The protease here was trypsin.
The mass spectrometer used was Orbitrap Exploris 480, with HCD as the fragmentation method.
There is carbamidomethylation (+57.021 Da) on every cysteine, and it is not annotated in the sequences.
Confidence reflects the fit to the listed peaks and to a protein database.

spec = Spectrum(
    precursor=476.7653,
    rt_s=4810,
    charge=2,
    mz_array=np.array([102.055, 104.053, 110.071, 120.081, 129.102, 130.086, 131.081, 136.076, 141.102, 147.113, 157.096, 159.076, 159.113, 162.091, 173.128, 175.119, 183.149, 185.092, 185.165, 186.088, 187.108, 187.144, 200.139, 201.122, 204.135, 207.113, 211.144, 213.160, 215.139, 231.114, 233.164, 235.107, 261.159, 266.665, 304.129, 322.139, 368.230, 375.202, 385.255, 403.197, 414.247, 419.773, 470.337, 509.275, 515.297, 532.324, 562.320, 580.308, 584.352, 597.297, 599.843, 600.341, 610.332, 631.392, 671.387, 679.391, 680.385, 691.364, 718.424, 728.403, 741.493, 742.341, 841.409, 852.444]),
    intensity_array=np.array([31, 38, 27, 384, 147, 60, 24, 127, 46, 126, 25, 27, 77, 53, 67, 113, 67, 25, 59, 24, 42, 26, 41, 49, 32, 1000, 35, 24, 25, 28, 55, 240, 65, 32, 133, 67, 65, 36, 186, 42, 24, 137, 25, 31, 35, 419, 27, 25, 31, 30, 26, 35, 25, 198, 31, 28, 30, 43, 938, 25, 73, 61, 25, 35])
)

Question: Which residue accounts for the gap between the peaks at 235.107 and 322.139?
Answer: With a residue mass of 87.032, serine (S) matches the gap of 87.032.

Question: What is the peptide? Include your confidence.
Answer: SFSVFPLR
Confidence in the match: very high, 99%

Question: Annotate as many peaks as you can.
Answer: 207.113 (a2), 718.424 (y6), 532.324 (y4), 120.081 (imm F), 235.107 (b2), 631.392 (y5), 385.255 (y3), 304.129 (b3-H2O), 175.119 (y1), 159.113 (int SV-CO), 322.139 (b3), 183.149 (int PL-CO), 368.230 (y3-NH3), 187.108 (int SV), 403.197 (b4-H2O), 515.297 (y4-NH3), 211.144 (int PL), 266.665 (y4(2+))